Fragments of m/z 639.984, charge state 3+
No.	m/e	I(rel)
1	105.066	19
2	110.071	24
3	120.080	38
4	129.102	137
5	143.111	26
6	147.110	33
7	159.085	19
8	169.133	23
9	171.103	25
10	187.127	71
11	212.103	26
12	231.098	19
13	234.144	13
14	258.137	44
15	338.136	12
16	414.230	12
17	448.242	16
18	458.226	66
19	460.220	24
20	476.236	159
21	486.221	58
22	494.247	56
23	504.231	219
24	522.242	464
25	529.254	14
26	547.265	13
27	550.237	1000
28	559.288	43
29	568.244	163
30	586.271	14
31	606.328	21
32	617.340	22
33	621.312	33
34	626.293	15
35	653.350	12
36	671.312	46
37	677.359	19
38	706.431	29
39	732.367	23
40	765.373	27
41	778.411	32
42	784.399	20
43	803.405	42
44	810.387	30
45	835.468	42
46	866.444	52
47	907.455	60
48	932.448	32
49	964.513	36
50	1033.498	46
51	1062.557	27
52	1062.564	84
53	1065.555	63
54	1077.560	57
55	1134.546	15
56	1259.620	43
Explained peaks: {"234.14": "y2", "617.34": "y5", "732.37": "y6", "803.41": "y7", "932.45": "y8", "1033.50": "y9", "1134.55": "y10", "460.22": "b4", "671.31": "b6", "784.40": "b7", "129.10": "y1-H2O", "110.07": "immonium H", "120.08": "immonium F"}
Likeliest peptide: TPFNPNLTTEADFHVSK (probable, 90%)
Modifications: none
Calculated monoisotopic mass: 1916.9268 Da
Intensity explained: 13%
Bond coverage: 9 of 16
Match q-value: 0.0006
Observed mass: 1916.930 Da

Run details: The sample was digested using trypsin.